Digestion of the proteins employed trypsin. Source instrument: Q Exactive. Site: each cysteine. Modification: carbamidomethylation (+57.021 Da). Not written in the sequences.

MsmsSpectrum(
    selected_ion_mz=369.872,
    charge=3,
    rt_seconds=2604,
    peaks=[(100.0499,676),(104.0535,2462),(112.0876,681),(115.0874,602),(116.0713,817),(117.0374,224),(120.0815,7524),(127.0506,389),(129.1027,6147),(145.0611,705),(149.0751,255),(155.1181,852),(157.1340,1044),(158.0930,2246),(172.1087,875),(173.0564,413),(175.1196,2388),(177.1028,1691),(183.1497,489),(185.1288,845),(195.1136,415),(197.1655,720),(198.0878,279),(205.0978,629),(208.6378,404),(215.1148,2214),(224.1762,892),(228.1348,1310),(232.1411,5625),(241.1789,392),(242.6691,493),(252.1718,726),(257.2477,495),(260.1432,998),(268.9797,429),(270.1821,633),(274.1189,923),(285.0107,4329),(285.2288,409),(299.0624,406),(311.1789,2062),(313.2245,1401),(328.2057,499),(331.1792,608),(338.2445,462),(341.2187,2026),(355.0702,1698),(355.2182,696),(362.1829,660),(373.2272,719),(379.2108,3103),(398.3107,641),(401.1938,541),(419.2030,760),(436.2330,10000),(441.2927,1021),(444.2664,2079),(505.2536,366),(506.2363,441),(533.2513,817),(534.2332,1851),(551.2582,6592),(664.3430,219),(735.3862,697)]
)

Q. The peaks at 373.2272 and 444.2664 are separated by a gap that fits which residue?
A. The difference is 71.0392, which corresponds to alanine (A), residue mass 71.0371.

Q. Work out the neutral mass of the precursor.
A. 1106.594 Da; that is (m/z − 1.00728) times 3.

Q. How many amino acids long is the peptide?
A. 10 residues long.

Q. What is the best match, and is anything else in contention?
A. MKIAIN(deam)GFGR, probability 0.98

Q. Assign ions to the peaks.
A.
immonium M	104.05
immonium R-NH3	112.09
immonium F	120.08
N(deam)G-CO internal	145.06
IA-CO internal	157.13
y1-NH3	158.09
N(deam)G internal	173.06
y1	175.12
GF-CO internal	177.10
IA internal	185.13
GF internal	205.10
y2-NH3	215.11
y2	232.14
b2	260.14
KIA internal	313.22
b3-H2O	355.22
y3-NH3	362.18
b3	373.23
y3	379.21
y4-NH3	419.20
y4	436.23
b4	444.27
y5-NH3	534.23
y5	551.26
y6	664.34
y7	735.39